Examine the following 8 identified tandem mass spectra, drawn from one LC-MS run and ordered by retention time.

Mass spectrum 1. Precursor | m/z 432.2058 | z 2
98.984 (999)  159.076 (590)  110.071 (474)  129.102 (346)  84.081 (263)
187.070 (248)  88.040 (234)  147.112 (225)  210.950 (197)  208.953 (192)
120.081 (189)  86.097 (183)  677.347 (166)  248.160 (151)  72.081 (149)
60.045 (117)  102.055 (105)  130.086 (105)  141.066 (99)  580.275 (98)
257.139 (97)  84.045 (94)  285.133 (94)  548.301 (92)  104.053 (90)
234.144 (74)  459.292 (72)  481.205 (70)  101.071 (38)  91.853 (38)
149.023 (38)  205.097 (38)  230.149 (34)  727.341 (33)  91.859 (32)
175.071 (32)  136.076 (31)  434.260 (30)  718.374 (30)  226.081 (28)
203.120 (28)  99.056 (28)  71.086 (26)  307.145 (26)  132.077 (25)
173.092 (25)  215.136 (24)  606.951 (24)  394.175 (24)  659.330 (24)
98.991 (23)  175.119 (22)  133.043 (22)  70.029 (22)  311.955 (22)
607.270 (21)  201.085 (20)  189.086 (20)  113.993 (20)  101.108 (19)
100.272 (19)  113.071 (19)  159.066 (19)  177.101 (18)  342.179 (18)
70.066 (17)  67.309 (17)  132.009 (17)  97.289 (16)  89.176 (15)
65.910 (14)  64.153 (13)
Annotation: 147.112: y1 +K; 248.160: y2 +T; 434.260: y4 +SV; 548.301: y5 +N; 677.347: y6 +E; 187.070: b2 +DA; 129.102: y1-H2O; 130.086: y1-NH3; 230.149: y2-H2O; 659.330: y6-H2O; 88.040: a1; 159.076: a2; 60.045: immonium S; 72.081: immonium V; 84.045: immonium E-H2O; 84.081: immonium K-NH3; 101.108: immonium K; 102.055: immonium E
Likeliest peptide: DAENSVTK
Reliability: 0.98
Other candidates: -

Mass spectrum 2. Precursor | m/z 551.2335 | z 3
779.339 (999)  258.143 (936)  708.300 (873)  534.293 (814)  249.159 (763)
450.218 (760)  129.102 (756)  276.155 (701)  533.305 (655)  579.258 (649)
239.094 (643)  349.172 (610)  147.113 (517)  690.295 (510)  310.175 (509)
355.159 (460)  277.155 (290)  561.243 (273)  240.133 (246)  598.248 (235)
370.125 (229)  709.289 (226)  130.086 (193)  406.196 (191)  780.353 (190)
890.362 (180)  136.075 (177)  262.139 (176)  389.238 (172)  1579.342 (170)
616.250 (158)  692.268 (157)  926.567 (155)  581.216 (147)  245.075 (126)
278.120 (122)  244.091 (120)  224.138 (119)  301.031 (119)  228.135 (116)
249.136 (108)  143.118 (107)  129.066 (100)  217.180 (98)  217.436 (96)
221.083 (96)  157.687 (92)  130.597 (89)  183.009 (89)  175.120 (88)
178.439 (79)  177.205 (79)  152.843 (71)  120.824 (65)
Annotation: 147.113: y1 +K; 262.139: y2 +D; 349.172: y3 +S; 450.218: y4 +T; 579.258: y5 +E; 708.300: y6 +E; 779.339: y7 +A; 258.143: b2 +EK; 616.250: b5 +DQD; 129.102: y1-H2O; 130.086: y1-NH3; 561.243: y5-H2O; 690.295: y6-H2O; 890.362: y8-NH3; 240.133: b2-H2O; 355.159: b3-H2O; 598.248: b5-H2O; 244.091: internal-DQ; 245.075: internal-DE
Likeliest peptide: EKDQDEQAEETSDK
Reliability: 0.99
Other candidates: -

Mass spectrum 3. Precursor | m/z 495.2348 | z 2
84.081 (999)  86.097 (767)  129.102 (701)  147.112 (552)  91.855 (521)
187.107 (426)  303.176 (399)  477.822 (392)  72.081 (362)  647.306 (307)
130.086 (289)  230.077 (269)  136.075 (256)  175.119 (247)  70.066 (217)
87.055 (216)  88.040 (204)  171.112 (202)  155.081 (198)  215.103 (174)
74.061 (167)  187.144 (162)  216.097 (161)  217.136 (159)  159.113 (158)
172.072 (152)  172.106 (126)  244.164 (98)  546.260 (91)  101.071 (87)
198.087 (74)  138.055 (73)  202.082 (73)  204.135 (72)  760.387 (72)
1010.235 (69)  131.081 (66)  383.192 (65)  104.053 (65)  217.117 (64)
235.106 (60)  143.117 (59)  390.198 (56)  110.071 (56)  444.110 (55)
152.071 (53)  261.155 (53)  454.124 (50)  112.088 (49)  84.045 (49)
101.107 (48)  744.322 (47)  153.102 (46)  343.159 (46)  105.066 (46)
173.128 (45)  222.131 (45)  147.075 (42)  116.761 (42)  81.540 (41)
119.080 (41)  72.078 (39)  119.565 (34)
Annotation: 175.119: y1 +R; 303.176: y2 +Q; 546.260: y4 +QD; 647.306: y5 +T; 760.387: y6 +I; 230.077: b2 +ND; 343.159: b3 +I; 87.055: a1; 202.082: a2; 74.061: immonium T; 84.045: immonium Q-NH3; 86.097: immonium L/I; 88.040: immonium D; 101.071: immonium Q; 112.088: immonium R-NH3
Likeliest peptide: NDITQDQR
Reliability: 0.98
Other candidates: -

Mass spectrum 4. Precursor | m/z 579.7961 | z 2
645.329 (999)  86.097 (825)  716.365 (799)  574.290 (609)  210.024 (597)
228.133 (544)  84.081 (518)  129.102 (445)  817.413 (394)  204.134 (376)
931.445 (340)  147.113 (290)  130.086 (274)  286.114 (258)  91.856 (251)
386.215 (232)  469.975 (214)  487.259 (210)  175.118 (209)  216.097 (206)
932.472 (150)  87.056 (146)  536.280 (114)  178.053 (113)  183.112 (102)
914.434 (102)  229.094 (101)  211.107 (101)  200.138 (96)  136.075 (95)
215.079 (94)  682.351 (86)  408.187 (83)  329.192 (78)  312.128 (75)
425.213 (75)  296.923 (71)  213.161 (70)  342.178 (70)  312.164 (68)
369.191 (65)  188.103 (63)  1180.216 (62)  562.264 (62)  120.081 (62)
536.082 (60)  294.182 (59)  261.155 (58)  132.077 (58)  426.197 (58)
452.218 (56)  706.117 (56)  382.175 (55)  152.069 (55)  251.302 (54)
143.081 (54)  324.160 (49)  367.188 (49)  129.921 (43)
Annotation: 175.118: y1 +R; 329.192: y3 +PG; 386.215: y4 +G; 487.259: y5 +T; 574.290: y6 +S; 645.329: y7 +A; 716.365: y8 +A; 817.413: y9 +T; 228.133: b2 +LN; 342.178: b3 +N; 312.164: y3-NH3; 914.434: y10-NH3; 211.107: b2-NH3; 425.213: b4-H2O; 426.197: b4-NH3; 200.138: a2; 143.081: internal-AA; 188.103: internal-NT-CO; 216.097: internal-NT; 229.094: internal-NN; 86.097: immonium L/I; 87.056: immonium N
Likeliest peptide: LNNTAASTGPGR
Reliability: 0.99
Other candidates: -

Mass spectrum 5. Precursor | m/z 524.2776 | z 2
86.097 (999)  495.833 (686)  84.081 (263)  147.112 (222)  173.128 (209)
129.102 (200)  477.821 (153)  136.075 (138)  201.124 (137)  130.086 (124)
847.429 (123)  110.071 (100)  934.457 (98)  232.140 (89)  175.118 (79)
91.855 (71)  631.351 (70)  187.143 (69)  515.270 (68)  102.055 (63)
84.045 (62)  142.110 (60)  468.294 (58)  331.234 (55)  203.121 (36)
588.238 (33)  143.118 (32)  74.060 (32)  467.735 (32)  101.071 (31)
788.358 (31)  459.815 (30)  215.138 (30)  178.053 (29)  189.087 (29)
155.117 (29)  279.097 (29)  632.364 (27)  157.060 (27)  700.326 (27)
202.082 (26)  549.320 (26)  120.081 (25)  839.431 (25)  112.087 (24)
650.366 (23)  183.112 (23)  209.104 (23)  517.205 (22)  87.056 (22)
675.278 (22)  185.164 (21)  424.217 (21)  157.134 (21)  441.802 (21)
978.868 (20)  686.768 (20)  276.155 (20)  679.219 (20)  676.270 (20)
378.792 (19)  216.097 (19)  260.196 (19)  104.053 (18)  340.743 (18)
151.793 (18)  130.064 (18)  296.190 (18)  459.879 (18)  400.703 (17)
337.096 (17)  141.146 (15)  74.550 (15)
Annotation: 147.112: y1 +K; 260.196: y2 +L; 331.234: y3 +A; 468.294: y4 +H; 631.351: y5 +Y; 847.429: y7 +SE; 424.217: y7²⁺; 934.457: y8 +S; 467.735: y8²⁺; 201.124: b2 +LS; 788.358: b7; 129.102: y1-H2O; 130.086: y1-NH3; 183.112: b2-H2O; 173.128: a2; 515.270: precursor-H2O²⁺; 209.104: internal-HA; 517.205: internal-SEYH; 84.045: immonium E-H2O; 84.081: immonium K-NH3; 86.097: immonium L/I; 102.055: immonium E; 110.071: immonium H; 136.075: immonium Y
Likeliest peptide: LSSEYHALK
Reliability: 0.99
Other candidates: -

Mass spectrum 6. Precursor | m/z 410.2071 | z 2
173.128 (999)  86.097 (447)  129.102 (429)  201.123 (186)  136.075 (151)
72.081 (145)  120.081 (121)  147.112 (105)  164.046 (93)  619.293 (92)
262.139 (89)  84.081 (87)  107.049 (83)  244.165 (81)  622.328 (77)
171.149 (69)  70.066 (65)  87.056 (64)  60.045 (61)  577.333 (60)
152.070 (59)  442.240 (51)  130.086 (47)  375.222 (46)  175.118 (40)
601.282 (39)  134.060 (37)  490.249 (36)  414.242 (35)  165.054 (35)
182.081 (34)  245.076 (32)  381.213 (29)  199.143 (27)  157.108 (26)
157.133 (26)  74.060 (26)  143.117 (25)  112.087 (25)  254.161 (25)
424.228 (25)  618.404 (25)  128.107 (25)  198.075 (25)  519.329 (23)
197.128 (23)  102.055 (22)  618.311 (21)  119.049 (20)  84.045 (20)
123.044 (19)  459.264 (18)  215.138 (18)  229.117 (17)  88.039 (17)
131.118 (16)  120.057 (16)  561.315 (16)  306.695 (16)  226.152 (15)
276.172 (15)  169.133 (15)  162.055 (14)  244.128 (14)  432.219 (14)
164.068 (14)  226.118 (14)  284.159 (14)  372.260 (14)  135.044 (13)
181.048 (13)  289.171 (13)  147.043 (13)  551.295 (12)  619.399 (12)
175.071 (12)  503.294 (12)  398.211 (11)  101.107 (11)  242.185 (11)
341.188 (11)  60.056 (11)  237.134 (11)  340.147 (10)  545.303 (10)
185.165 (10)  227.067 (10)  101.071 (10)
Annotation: 147.112: y1 +K; 262.139: y2 +D; 375.222: y3 +L; 490.249: y4 +D; 619.293: y5 +E; 201.123: b2 +SL; 129.102: y1-H2O; 130.086: y1-NH3; 244.128: y2-H2O; 601.282: y5-H2O; 60.045: a1; 173.128: a2; 227.067: internal-ED-H2O; 229.117: internal-DL; 245.076: internal-ED; 84.045: immonium E-H2O; 84.081: immonium K-NH3; 86.097: immonium L/I; 88.039: immonium D; 101.107: immonium K; 102.055: immonium E
Likeliest peptide: SLEDLDK
Reliability: 0.90
Other candidates: SIEDIDK [0.10]

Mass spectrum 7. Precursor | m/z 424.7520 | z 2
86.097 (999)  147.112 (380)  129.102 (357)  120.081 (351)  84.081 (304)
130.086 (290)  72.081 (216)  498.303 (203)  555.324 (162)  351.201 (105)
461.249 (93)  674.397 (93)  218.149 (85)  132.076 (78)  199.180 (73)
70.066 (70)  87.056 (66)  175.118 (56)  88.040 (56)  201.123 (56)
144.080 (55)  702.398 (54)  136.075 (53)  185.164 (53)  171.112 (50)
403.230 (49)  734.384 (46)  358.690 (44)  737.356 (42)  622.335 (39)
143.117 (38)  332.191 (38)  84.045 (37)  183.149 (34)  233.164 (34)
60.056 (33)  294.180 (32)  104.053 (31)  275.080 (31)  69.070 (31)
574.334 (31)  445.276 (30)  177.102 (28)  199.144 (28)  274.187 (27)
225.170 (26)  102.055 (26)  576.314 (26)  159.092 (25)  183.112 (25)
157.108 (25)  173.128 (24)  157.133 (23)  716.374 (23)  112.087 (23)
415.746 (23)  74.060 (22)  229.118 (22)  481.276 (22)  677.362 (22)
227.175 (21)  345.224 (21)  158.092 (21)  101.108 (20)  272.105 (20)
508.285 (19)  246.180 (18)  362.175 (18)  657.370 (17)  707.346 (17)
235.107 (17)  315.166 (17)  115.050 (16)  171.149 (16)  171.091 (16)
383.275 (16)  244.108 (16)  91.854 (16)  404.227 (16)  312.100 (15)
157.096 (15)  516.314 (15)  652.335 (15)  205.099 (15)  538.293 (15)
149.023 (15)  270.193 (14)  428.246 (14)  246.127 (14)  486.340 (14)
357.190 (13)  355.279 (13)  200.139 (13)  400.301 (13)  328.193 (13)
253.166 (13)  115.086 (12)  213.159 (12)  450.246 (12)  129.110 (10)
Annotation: 147.112: y1 +K; 294.180: y2 +F; 351.201: y3 +G; 270.193: b2 +RI; 383.275: b3 +I; 498.303: b4 +D; 555.324: b5 +G; 702.398: b6 +F; 129.102: y1-H2O; 130.086: y1-NH3; 253.166: b2-NH3; 481.276: b4-NH3; 538.293: b5-NH3; 355.279: a3; 674.397: a6; 415.746: precursor-H2O²⁺; 199.180: internal-II-CO; 201.123: internal-ID-CO; 227.175: internal-II; 229.118: internal-ID; 84.081: immonium K-NH3; 86.097: immonium L/I; 88.040: immonium D; 101.108: immonium K; 112.087: immonium R-NH3; 120.081: immonium F
Likeliest peptide: RIIDGFK
Reliability: 0.99
Other candidates: -

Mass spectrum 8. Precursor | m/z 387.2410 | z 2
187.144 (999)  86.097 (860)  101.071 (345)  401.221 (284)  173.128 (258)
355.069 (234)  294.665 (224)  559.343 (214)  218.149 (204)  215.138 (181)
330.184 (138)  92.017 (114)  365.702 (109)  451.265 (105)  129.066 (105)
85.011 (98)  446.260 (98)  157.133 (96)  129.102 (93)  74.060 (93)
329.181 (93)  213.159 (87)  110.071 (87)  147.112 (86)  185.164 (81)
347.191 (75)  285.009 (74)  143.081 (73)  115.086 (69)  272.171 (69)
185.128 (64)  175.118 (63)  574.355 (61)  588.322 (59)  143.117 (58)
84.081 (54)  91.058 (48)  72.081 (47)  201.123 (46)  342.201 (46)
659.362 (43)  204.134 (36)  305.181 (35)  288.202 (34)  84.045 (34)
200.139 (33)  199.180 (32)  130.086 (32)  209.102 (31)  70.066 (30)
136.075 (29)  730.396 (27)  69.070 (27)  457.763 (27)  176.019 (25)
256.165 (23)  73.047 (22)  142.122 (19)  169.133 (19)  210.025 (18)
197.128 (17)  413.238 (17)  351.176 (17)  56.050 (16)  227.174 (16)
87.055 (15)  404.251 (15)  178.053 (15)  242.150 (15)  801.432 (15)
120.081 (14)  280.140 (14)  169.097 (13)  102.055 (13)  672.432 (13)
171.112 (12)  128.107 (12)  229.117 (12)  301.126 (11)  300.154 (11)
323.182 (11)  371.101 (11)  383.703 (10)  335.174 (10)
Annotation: 147.112: y1 +K; 218.149: y2 +A; 347.191: y3 +E; 446.260: y4 +V; 559.343: y5 +L; 672.432: y6 +L; 215.138: b2 +TL; 129.102: y1-H2O; 130.086: y1-NH3; 200.139: y2-H2O; 201.123: y2-NH3; 329.181: y3-H2O; 197.128: b2-H2O; 74.060: a1; 187.144: a2; 185.164: internal-LV-CO; 199.180: internal-LL-CO; 213.159: internal-LV; 227.174: internal-LL; 229.117: internal-VE; 300.154: internal-VEA; 342.201: internal-LVE; 413.238: internal-LVEA; 72.081: immonium V; 84.045: immonium E-H2O; 84.081: immonium K-NH3; 86.097: immonium L/I; 102.055: immonium E
Likeliest peptide: TLLVEAK
Reliability: 0.99
Other candidates: -

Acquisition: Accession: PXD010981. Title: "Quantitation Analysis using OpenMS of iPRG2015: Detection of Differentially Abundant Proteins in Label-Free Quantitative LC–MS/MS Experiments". Taxon: Saccharomyces cerevisiae. Proteins were cut into peptides with trypsin. Fragmentation: HCD; instrument: Q Exactive.